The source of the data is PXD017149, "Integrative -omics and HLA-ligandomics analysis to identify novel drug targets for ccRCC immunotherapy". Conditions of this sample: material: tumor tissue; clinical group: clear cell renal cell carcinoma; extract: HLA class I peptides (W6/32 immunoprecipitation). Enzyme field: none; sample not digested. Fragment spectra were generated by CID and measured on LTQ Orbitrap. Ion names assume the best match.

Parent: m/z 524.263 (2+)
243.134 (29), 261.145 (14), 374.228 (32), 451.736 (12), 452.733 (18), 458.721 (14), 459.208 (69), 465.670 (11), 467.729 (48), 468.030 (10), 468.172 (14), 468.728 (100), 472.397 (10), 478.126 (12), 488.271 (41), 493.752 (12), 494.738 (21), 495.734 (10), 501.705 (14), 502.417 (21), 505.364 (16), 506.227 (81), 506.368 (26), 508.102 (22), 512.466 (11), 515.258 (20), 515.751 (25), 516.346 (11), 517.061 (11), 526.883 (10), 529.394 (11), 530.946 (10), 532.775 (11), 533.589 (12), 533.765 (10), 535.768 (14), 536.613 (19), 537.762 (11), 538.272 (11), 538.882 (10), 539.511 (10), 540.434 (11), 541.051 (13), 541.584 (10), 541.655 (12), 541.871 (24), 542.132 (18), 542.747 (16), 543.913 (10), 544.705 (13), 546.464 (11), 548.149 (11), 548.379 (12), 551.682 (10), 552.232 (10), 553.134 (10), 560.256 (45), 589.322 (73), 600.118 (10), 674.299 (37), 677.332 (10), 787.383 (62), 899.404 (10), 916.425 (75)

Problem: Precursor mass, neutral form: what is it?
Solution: Mass (neutral) 1046.511 Da, computed as (m/z − 1.00728) × 2.

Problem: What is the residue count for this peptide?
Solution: Its length is 9 residues.

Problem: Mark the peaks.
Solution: {"243.134": "y2-H2O", "261.145": "y2", "374.228": "y3", "459.208": "b4", "488.271": "y4", "515.258": "precursor-H2O++", "515.751": "precursor-NH3++", "560.256": "b5", "589.322": "y5", "674.299": "b6", "787.383": "b7", "899.404": "b8-NH3", "916.425": "b8"}

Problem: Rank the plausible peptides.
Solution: SEEITNIEL (secure, 99%)

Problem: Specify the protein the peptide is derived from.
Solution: GPI-anchor transamidase (PIGK, Q92643), residues 175 to 183.